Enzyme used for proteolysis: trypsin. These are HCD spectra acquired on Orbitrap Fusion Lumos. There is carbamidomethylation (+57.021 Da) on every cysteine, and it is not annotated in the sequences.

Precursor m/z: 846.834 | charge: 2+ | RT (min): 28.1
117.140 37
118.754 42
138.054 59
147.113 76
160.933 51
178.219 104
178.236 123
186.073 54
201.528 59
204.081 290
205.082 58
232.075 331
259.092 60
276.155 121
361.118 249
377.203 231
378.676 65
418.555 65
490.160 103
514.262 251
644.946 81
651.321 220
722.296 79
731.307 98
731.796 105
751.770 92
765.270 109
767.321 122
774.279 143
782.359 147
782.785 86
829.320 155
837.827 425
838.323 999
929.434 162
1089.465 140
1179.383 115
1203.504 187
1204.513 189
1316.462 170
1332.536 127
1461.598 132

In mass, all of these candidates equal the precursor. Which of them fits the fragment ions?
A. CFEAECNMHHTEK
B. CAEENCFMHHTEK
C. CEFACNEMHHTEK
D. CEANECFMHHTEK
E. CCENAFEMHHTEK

B, CAEENCFMHHTEK.

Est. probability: 99%
Fragment annotation: 147.113: y1, 204.081: a2, 232.075: b2, 259.092: internal EE, 276.155: y2, 361.118: b3, 377.203: y3, 490.160: b4, 514.262: y4, 651.321: y5, 722.296: y11-18^2+, 731.307: y11^2+, 765.270: b12-17^2+, 782.359: y6, 837.827: precursor-18^2+, 838.323: precursor-17^2+, 929.434: y7, 1089.465: y8, 1203.504: y9, 1204.513: y9 iso1, 1316.462: b10, 1332.536: y10, 1461.598: y11